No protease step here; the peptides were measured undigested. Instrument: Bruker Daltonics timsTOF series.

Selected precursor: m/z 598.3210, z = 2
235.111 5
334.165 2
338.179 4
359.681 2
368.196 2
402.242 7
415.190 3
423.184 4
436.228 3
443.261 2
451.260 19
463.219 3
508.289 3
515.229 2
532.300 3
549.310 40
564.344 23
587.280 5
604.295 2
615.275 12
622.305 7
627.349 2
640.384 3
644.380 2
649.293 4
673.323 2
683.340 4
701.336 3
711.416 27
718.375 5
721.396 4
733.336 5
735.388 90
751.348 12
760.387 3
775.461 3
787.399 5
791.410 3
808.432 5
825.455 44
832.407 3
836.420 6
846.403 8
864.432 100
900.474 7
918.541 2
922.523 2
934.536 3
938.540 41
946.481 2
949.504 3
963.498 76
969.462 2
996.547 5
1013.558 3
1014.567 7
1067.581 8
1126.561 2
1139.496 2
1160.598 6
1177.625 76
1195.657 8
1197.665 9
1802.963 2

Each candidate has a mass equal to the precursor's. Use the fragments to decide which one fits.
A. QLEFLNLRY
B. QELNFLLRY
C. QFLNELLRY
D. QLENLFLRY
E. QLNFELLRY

It's B: QELNFLLRY. Compare the matched b and y ions: 5 for A, 8 for B, 5 for C, 6 for D and 5 for E.

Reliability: 0.99
Matched peaks: 338.18 -> y2 | 451.26 -> y3 | 564.34 -> y4 | 615.28 -> b5-NH3 | 711.42 -> y5 | 808.43 -> y6-NH3 | 825.46 -> y6 | 938.54 -> y7 | 996.55 -> b8-H2O | 1014.57 -> b8 | 1067.58 -> y8
Likely also present: AYVEWFNRL (2+, m/z 599.30): 402.24 -> y3 | 463.22 -> b4 | 549.31 -> y4 | 649.29 -> b5 | 735.39 -> y5 | 864.43 -> y6 | 963.50 -> y7 | 1126.56 -> y8